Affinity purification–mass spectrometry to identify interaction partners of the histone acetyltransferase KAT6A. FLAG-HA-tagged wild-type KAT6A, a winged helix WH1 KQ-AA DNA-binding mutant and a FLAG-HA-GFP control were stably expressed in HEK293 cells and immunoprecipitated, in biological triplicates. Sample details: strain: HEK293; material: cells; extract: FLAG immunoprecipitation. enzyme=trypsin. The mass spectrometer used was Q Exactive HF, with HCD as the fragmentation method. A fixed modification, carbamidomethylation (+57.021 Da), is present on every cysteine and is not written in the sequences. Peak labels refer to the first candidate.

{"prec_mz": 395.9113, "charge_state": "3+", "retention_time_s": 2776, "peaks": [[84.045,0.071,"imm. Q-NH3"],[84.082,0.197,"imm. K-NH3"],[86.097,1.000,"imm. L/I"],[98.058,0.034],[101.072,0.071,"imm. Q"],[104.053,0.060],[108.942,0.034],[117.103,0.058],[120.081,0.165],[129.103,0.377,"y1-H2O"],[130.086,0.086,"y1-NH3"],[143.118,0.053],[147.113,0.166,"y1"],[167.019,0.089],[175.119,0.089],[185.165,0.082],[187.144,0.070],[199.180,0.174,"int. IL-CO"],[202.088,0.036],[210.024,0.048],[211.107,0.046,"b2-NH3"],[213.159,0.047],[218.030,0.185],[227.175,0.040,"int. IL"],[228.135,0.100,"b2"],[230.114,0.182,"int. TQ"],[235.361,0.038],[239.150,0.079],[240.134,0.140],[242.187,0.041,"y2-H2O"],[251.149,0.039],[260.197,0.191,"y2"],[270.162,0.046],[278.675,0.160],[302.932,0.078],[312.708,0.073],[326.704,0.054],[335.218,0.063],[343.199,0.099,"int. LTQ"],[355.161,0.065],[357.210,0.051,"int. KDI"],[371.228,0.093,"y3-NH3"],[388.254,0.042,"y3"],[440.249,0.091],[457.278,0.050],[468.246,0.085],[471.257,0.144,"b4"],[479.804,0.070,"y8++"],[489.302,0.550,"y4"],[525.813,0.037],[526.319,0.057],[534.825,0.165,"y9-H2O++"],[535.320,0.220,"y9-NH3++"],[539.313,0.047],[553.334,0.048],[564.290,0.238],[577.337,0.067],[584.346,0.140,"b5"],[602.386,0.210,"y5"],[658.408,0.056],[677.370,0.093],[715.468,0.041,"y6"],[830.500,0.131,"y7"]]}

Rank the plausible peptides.
* VQKDILTQLK, almost certain

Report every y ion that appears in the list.
y1, y2, y3, y4, y5, y6, y7 and y8.